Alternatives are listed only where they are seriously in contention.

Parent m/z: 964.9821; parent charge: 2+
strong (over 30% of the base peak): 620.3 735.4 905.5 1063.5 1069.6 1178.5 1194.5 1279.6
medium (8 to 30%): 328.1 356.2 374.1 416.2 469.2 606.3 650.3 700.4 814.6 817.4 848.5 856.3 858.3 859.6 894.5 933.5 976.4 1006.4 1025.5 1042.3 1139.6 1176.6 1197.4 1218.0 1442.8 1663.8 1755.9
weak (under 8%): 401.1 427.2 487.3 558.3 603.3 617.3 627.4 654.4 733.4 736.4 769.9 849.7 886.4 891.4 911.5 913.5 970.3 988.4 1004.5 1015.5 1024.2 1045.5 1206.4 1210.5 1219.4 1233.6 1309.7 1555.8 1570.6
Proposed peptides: {"EMILYTDSAGIDGFGLAR": "almost certain"}
Calculated mass: 1927.9350 Da
Precursor mass error: +7.6 ppm
Matched intensity: 65%
Backbone bonds with an ion: 12 of 17
Protein's organism: Leishmania donovani
Precursor neutral mass: 1927.950 Da
Stretches of unproven order: E1-I3, G13-F14, L16-R18
Explained peaks: 356.2 is b3-H2O; 374.1 is b3; 416.2 is y4; 469.2 is b4-H2O; 487.3 is b4; 603.3 is y6-NH3; 620.3 is y6; 650.3 is b5; 733.4 is b6-H2O; 735.4 is y7; 736.4 is y7+i; 848.5 is y8; 891.4 is y17-H2O^2; 905.5 is y9; 976.4 is y10; 1006.4 is b9-H2O; 1045.5 is y11-H2O; 1063.5 is y11; 1176.6 is b11-H2O; 1178.5 is y12; 1194.5 is b11; 1279.6 is y13; 1309.7 is b12; 1442.8 is y14; 1555.8 is y15; 1570.6 is b15

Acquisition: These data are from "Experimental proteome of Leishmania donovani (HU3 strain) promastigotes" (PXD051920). The sample under study is from Leishmania donovani. Conditions of this sample: strain: HU3; material: promastigote cells; time: mid-logarithmic growth phase; medium: RPMI with 10% fetal bovine serum and hemin. Digested with trypsin. The data come from LTQ Orbitrap Velos. The fragment scans are low resolution (about ±0.5 m/z).